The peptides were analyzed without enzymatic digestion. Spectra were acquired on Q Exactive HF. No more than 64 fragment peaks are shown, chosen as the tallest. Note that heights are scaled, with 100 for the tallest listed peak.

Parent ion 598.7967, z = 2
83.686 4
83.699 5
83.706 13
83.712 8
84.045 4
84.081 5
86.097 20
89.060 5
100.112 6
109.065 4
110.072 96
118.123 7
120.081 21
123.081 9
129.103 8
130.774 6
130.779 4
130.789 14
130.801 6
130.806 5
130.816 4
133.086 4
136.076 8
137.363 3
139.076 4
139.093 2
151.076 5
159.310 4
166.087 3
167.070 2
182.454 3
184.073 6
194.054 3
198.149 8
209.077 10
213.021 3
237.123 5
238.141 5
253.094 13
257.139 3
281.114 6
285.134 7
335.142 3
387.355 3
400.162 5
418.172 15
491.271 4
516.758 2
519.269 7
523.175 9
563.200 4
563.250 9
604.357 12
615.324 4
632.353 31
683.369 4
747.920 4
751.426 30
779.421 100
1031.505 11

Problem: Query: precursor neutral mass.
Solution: 1195.579 Da, where the mass equals 2 times (m/z − 1.00728).

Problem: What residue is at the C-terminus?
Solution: Phenylalanine (F).

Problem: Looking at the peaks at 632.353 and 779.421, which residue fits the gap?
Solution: The spacing of 147.068 matches phenylalanine (F), whose residue mass is 147.068.

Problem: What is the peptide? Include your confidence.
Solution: RYQALFHDF, confident, 99%

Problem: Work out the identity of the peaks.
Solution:
imm Q-17 84.045
imm L/I 86.097
imm H 110.072
imm F 120.081
imm Y 136.076
y1 166.087
int HD 253.094
int FH-28 257.139
y2 281.114
int FH 285.134
y3-18 400.162
y3 418.172
a4 491.271
b4 519.269
a5 604.357
b5-17 615.324
b5 632.353
a6 751.426
b6 779.421
b8 1031.505

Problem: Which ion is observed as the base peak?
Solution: The ion at m/z 779.421 is b6, corresponding to the first 6 residues (RYQALF), charge 1+.

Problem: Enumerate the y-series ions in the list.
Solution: y1, y2 and y3.

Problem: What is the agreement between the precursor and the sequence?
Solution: The calculated m/z equals 598.7960; accordingly, the error equals +1.2 ppm.

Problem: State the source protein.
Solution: Deubiquitinating protein VCPIP1 (VCPIP1, Q96JH7), residues 252 to 260.